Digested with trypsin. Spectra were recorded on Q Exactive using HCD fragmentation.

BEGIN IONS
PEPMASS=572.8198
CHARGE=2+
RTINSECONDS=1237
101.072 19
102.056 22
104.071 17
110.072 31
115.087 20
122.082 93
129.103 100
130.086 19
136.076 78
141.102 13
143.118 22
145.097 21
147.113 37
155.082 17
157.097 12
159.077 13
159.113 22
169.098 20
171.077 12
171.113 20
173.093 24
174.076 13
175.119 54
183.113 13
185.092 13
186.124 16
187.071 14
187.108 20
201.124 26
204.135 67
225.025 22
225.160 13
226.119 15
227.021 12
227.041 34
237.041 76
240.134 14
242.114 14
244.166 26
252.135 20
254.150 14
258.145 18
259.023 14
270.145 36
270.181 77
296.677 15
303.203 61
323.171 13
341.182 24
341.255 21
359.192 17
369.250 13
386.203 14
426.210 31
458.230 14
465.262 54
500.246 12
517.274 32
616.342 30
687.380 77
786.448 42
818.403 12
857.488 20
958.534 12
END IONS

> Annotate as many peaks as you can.
immonium Q = 101.072, y1-H2O = 129.103, y1-NH3 = 130.086, y1 = 147.113, a2 = 159.113, b2-H2O = 169.098, b2 = 187.108, y2-NH3 = 258.145, b3-H2O = 270.145, int VAV = 270.181, b4-H2O = 341.182, b4 = 359.192, y3-NH3 = 386.203, y4-NH3 = 500.246, y4 = 517.274, y5 = 616.342, y6 = 687.380, y7 = 786.448, y8 = 857.488, y9 = 958.534

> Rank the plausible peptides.
- VSTAVAVNQQK, very strong

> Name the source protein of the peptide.
Vitellogenin domain-containing protein (BOX15_Mlig024341g3, A0A267GF58), residues 1515 to 1525 (not unique: other genes encoding it, 4).

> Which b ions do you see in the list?
b2 and b4.

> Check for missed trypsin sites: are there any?
No site was missed.

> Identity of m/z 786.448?
The peak at m/z 786.448 comes from y7, that is, the last 7 residues (VAVNQQK), charge 1+.